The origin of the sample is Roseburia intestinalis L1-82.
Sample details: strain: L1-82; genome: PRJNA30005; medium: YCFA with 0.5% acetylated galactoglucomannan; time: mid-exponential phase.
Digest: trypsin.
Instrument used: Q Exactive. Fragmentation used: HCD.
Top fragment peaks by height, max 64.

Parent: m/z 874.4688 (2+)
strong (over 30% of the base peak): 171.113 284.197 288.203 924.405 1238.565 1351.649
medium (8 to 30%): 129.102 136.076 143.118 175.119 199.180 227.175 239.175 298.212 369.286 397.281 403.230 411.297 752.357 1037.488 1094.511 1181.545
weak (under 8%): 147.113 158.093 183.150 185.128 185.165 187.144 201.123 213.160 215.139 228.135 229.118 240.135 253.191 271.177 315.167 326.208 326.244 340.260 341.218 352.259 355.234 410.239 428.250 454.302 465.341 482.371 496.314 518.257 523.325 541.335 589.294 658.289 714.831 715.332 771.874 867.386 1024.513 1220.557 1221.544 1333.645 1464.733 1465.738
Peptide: VALILGSGLGDYADDIR (prob. 99%)
Modifications: none; Elemental formula: C77H126N20O26; Calculated mass: 1746.9152 Da; Precursor mass error: +4.5 ppm; Share of listed intensity explained: 83%; Bond coverage: 15 of 16; Neutral mass: 1746.923 Da; Residues whose order the peaks leave open: V1-A2
Fragment matches: {"284.197": "b_3", "288.203": "y_2", "1238.565": "y_12", "171.113": "b_2", "1351.649": "y_13", "924.405": "y_8", "397.281": "b_4", "752.357": "y_6", "199.180": "int LI-CO", "369.286": "a_4", "1094.511": "y_10", "1181.545": "y_11", "298.212": "int ALI", "175.119": "y_1", "227.175": "int LI", "403.230": "y_3", "143.118": "a_2", "136.076": "imm. Y", "1037.488": "y_9", "411.297": "int ALIL", "185.128": "int AL", "1465.738": "y_14 iso1", "867.386": "y_7", "1464.733": "y_14", "1221.544": "y_12-NH3", "589.294": "y_5", "229.118": "int DI", "201.123": "int DI-CO", "1220.557": "y_12-H2O", "518.257": "y_4", "271.177": "y_2-NH3", "228.135": "int GLG", "340.260": "int LIL", "158.093": "y_1-NH3", "1333.645": "y_13-H2O", "315.167": "int LGSG"}